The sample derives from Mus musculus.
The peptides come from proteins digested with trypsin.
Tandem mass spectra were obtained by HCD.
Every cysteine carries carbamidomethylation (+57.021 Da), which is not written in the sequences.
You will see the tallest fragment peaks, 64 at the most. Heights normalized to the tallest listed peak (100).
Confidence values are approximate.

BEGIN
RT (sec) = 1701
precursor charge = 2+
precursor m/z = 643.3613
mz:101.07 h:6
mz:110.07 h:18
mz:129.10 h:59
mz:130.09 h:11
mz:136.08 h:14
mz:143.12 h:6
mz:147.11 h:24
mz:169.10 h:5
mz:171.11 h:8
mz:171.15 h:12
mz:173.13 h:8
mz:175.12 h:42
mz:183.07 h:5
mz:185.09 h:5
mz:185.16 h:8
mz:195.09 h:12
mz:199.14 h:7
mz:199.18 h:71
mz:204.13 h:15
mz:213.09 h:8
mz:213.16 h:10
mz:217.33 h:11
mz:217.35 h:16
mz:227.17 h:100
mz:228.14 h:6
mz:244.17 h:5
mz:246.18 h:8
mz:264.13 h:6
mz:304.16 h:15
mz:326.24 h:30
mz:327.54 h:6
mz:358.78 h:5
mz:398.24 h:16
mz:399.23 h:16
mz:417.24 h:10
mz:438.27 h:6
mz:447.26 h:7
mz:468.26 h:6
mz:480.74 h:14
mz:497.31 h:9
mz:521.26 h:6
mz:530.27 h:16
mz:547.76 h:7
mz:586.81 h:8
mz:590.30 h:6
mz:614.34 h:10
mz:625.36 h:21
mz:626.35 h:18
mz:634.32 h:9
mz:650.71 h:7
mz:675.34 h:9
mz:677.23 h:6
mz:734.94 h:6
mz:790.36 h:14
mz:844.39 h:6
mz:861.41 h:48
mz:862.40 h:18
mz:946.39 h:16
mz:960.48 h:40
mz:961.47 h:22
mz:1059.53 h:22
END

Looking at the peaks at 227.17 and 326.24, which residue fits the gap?
The gap comes to 99.07. The residue that fits is valine (V), residue mass 99.07.

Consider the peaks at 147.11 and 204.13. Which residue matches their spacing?
The observed gap, 57.02, agrees with the residue mass of glycine (G), 57.02.

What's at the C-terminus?
K, that is, lysine.

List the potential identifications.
{"ILVVADNNKDGK": "near certain"}

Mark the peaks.
227.17: b2 | 199.18: a2 | 129.10: y1-H2O | 861.41: y8 | 960.48: y9 | 326.24: b3 | 147.11: y1 | 1059.53: y10 | 530.27: y10(2+) | 204.13: y2 | 480.74: y9(2+) | 790.36: y7 | 171.15: internal-VV-CO | 130.09: y1-NH3 | 213.16: internal-LV | 675.34: y6 | 171.11: internal-VA | 185.16: internal-LV-CO | 586.81: y11(2+) | 447.26: y4 | 199.14: internal-VV | 143.12: internal-VA-CO | 521.26: y10-H2O(2+) | 844.39: y8-NH3

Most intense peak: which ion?
Ion: b2. m/z: 227.17. Corresponds to the first 2 residues (IL), charge 1+.